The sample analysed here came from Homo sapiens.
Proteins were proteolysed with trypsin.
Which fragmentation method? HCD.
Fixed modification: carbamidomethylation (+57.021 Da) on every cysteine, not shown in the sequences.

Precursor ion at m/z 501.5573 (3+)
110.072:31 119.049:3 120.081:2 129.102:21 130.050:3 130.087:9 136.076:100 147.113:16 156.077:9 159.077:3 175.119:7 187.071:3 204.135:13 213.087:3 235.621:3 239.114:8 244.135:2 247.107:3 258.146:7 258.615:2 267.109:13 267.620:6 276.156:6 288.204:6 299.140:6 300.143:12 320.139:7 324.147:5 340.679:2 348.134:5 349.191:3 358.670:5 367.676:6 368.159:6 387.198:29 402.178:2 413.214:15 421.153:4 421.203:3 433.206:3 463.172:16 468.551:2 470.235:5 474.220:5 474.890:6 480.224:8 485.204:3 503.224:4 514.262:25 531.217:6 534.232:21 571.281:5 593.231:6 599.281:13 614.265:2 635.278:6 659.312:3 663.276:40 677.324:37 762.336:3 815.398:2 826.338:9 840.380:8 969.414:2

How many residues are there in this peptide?
A total of 11 residues.

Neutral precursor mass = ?
It comes to 1501.650 Da, via (m/z − 1.00728) × 3.

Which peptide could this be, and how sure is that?
RTEM[Oxidation]EYYTHEK
Match confidence: almost certain, 99%

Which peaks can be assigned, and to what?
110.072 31 H immonium
119.049 3 unknown
120.081 2 unknown
129.102 21 y1-H2O
130.050 3 unknown
130.087 9 y1-NH3
136.076 100 Y immonium
147.113 16 y1
156.077 9 unknown
159.077 3 unknown
175.119 7 unknown
187.071 3 unknown
204.135 13 unknown
213.087 3 unknown
235.621 3 unknown
239.114 8 TH internal
244.135 2 unknown
247.107 3 unknown
258.146 7 y2-H2O
258.615 2 b4-H2O^2
267.109 13 HE internal
267.620 6 b4^2
276.156 6 y2
288.204 6 unknown
299.140 6 unknown
300.143 12 unknown
320.139 7 unknown
324.147 5 unknown
340.679 2 unknown
348.134 5 unknown
349.191 3 unknown
358.670 5 unknown
367.676 6 unknown
368.159 6 THE internal
387.198 29 b3
402.178 2 YTH internal
413.214 15 y3
421.153 4 unknown
421.203 3 unknown
433.206 3 unknown
463.172 16 unknown
468.551 2 unknown
470.235 5 b4-CH4SO
474.220 5 unknown
474.890 6 unknown
480.224 8 precursor-CH4SO^3
485.204 3 unknown
503.224 4 unknown
514.262 25 y4
531.217 6 YTHE internal
534.232 21 b4
571.281 5 unknown
593.231 6 unknown
599.281 13 b5-CH4SO
614.265 2 b9^2
635.278 6 a5
659.312 3 y5-H2O
663.276 40 b5
677.324 37 y5
762.336 3 b6-CH4SO
815.398 2 unknown
826.338 9 b6
840.380 8 y6
969.414 2 unknown

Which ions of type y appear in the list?
y1, y2, y3, y4, y5 and y6.

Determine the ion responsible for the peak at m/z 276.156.
m/z 276.156, ion y2, the last 2 residues (EK), charge 1+.

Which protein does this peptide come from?
Ligand-dependent nuclear receptor-interacting factor 1 (LRIF1, Q5T3J3), residues 692 to 702.